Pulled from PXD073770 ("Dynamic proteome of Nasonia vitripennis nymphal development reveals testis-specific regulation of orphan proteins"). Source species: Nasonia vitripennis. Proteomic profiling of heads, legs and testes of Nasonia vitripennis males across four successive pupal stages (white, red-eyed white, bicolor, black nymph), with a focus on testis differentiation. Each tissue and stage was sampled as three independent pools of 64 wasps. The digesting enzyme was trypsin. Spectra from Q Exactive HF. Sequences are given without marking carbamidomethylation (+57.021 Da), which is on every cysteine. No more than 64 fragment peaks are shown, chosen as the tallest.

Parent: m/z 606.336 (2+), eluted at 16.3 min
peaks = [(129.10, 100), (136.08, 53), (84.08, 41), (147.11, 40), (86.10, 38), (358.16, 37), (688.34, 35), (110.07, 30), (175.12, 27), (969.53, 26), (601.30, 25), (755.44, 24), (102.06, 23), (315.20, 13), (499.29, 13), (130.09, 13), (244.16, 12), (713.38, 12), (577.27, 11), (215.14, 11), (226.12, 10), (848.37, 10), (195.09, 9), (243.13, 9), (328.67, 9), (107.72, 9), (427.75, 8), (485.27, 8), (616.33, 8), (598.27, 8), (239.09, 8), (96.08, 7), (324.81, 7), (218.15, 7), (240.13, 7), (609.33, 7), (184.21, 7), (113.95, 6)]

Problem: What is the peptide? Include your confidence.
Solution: LEDVKQPSPAK 99%

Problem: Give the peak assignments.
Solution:
m/z 147.11: y1+
m/z 218.15: y2+
m/z 315.20: y3+
m/z 499.29: y5+
m/z 755.44: y7+
m/z 427.75: y8++
m/z 969.53: y9+
m/z 485.27: y9++
m/z 243.13: b2+
m/z 358.16: b3+
m/z 713.38: b6+
m/z 129.10: y1-H2O+
m/z 130.09: y1-NH3+
m/z 609.33: y6-H2O+
m/z 215.14: a2+
m/z 84.08: imm. K-NH3
m/z 86.10: imm. L/I
m/z 102.06: imm. E

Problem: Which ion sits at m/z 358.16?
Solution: m/z 358.16 corresponds to b3+, i.e. the first 3 residues (LED), charge 1+.

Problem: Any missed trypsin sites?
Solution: Yes, 1: after K5.

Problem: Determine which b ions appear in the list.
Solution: b2, b3 and b6.